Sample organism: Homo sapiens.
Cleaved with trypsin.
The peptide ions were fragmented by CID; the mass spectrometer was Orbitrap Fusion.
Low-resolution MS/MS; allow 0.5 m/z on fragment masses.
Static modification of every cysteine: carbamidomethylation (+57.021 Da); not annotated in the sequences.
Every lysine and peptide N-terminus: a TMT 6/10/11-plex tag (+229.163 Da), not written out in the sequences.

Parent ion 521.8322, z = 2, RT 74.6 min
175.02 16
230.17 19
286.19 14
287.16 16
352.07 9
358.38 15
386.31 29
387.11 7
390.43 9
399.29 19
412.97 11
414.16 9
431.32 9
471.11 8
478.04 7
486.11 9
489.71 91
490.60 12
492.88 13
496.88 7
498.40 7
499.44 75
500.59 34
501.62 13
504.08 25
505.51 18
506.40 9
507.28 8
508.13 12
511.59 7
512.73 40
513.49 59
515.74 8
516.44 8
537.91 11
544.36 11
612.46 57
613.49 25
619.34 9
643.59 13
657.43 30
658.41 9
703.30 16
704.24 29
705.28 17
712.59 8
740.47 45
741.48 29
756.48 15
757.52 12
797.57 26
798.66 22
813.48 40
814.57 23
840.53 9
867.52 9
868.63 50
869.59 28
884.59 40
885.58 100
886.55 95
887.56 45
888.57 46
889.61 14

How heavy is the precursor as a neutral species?
The value is 1041.650 Da, the product of (m/z − 1.00728) and 2.

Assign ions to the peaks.
175.02 y1, 431.32 y4, 544.36 y5, 657.43 y6, 756.48 y7, 287.16 b1, 386.31 b2, 499.44 b3, 612.46 b4, 740.47 b5, 797.57 b6, 868.63 b7, 286.19 y3-NH3, 358.38 a2, 712.59 a5, 512.73 precursor-H2O^2, 387.11 b2 isotope, 500.59 b3 isotope, 613.49 b4 isotope, 658.41 y6 isotope, 869.59 b7 isotope

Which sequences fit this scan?
GVIIQGAR
Est. probability: 0.99
Could also be: none close

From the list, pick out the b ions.
b1, b2, b3, b4, b5, b6 and b7.

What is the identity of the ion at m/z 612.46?
The signal at m/z 612.46 corresponds to b4, namely the first 4 residues (GVII), charge 1+.

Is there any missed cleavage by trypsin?
No site was missed.